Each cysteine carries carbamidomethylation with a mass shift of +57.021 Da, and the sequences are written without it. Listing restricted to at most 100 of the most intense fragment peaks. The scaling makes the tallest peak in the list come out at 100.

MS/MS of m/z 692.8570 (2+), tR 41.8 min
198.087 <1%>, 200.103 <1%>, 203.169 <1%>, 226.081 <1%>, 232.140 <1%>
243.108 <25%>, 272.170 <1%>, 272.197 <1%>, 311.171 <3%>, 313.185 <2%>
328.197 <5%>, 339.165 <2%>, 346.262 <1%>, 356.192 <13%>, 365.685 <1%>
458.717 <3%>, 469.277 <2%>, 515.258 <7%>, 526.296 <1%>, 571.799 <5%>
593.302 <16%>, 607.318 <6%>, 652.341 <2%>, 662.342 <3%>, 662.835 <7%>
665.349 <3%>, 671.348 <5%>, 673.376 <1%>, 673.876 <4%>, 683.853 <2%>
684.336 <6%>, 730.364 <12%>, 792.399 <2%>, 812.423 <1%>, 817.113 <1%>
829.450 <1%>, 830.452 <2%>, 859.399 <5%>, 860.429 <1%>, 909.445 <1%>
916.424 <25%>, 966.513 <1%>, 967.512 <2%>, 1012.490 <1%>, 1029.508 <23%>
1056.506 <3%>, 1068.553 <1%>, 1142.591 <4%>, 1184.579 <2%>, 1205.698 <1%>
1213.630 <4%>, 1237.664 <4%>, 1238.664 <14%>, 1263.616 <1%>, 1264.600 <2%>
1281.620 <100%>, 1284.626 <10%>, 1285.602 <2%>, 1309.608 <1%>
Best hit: [Carbamyl]-QAILGEHPSSFR, probability 90%
Elemental formula: C60H93N19O19
Theoretical neutral mass: 1383.6895 Da
Precursor error: +7.2 ppm
Intensity explained: 47%
From protein: Heterogeneous nuclear ribonucleoprotein L-like (HNRNPLL, Q8WVV9)
Protein positions: 276-287
Protein's organism: Homo sapiens
Neutral mass: 1383.699 Da
Assignments: 226.081 [b2-NH3], 243.108 [b2], 328.197 [a3], 339.165 [b3-NH3], 356.192 [b3], 365.685 [y6²⁺], 458.717 [y8²⁺], 469.277 [b4], 515.258 [y9²⁺], 526.296 [b5], 571.799 [y10²⁺], 593.302 [y5], 607.318 [y11²⁺], 684.336 [p-NH3²⁺], 730.364 [y6], 792.399 [b7], 859.399 [y7], 916.424 [y8], 1012.490 [y9-NH3], 1029.508 [y9], 1142.591 [y10], 1213.630 [y11]

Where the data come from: Derived from Homo sapiens. The digestion used trypsin. Precursor fragmentation: HCD.